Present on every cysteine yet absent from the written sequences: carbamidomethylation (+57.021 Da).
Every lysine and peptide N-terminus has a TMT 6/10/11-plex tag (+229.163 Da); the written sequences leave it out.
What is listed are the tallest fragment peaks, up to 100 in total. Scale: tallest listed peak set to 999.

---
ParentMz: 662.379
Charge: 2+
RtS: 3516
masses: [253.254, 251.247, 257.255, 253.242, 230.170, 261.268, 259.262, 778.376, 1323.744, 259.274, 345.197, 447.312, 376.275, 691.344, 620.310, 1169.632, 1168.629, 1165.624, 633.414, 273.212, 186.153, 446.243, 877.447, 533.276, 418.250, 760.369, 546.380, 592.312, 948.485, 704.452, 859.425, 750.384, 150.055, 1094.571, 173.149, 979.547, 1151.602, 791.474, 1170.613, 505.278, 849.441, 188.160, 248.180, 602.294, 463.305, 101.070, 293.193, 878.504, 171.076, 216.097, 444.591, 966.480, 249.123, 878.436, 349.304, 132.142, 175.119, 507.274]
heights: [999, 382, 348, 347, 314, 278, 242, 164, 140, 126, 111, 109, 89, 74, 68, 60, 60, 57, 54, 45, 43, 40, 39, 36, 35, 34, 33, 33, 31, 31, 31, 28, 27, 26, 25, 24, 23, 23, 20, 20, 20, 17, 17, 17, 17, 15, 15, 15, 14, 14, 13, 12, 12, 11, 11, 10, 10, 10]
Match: DTSSASVAK [0.99]
Modified residues: only the fixed ones
Molecular formula: C50[13C]8H100N12[15N]2O20
Calculated mass: 1322.7447 Da
Matched intensity: 32%
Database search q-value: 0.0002
Organism: Mytilus galloprovincialis
Measured neutral mass: 1322.743 Da
Order taken from the database: none
Fragment assignments:
m/z 230.170: tag ion
m/z 345.197: b1
m/z 376.275: y1
m/z 418.250: a2
m/z 446.243: b2
m/z 447.312: y2
m/z 505.278: a3
m/z 533.276: b3
m/z 546.380: y3
m/z 592.312: a4
m/z 602.294: b4-H2O
m/z 620.310: b4
m/z 633.414: y4
m/z 691.344: b5
m/z 704.452: y5
m/z 750.384: a6
m/z 760.369: b6-H2O
m/z 778.376: b6
m/z 791.474: y6
m/z 859.425: b7-H2O
m/z 877.447: b7
m/z 878.504: y7
m/z 948.485: b8
m/z 979.547: y8
m/z 1323.744: precursor

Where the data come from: The sample analysed here came from Mytilus galloprovincialis. Sample details: material: oocytes; multiplexed conditions: seawater control, DMSO 1.5 M, ethylene glycol 1.5 M, each cryoprotectant with flash freezing or monitored slow freezing; fraction: 3. For digestion, trypsin was used. Recorded on LTQ Orbitrap Elite.